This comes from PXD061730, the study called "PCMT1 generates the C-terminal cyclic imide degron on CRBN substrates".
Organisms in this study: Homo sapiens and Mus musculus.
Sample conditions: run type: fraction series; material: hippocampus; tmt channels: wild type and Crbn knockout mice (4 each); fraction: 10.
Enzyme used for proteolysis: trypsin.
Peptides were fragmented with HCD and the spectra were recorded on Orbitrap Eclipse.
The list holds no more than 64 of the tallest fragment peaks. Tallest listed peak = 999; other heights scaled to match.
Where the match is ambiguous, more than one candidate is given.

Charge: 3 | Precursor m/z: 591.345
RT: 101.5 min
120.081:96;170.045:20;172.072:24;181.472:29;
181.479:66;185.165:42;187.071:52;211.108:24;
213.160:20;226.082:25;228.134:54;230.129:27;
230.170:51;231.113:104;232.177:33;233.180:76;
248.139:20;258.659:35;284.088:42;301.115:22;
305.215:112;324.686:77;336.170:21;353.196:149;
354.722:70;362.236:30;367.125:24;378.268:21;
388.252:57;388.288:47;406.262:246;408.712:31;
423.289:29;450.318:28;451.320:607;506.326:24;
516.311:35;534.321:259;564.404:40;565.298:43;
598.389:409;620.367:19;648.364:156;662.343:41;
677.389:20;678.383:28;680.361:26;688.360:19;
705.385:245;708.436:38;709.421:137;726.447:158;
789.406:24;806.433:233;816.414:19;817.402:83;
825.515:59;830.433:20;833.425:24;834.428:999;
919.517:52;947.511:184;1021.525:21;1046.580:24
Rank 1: [TMTpro]-TQNGEIVQFK[TMTpro] (prob. 0.99)
Monoisotopic mass: 1771.0125 Da
Explained intensity: 76%
Bonds covered: 9 of 9
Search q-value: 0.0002
Precursor neutral mass: 1771.013 Da
Peak annotations:
120.081:96 F immonium;170.045:20 n/a;172.072:24 int(NG);181.472:29 n/a;
181.479:66 n/a;185.165:42 int(IV-28);187.071:52 int(GE);211.108:24 n/a;
213.160:20 int(IV);226.082:25 n/a;228.134:54 int(VQ);230.129:27 n/a;
230.170:51 n/a;231.113:104 n/a;232.177:33 n/a;233.180:76 n/a;
248.139:20 n/a;258.659:35 n/a;284.088:42 n/a;301.115:22 int(NGE);
305.215:112 intact tag;324.686:77 n/a;336.170:21 n/a;353.196:149 n/a;
354.722:70 n/a;362.236:30 n/a;367.125:24 n/a;378.268:21 a1;
388.252:57 n/a;388.288:47 n/a;406.262:246 b1;408.712:31 n/a;
423.289:29 n/a;450.318:28 n/a;451.320:607 y1;506.326:24 a2;
516.311:35 b2-18;534.321:259 b2;564.404:40 n/a;565.298:43 n/a;
598.389:409 y2;620.367:19 a3;648.364:156 b3;662.343:41 n/a;
677.389:20 a4;678.383:28 n/a;680.361:26 n/a;688.360:19 b4-17;
705.385:245 b4;708.436:38 y3-18;709.421:137 y3-17;726.447:158 y3;
789.406:24 n/a;806.433:233 a5;816.414:19 b5-18;817.402:83 b5-17;
825.515:59 y4;830.433:20 n/a;833.425:24 n/a;834.428:999 b5;
919.517:52 a6;947.511:184 b6;1021.525:21 n/a;1046.580:24 b7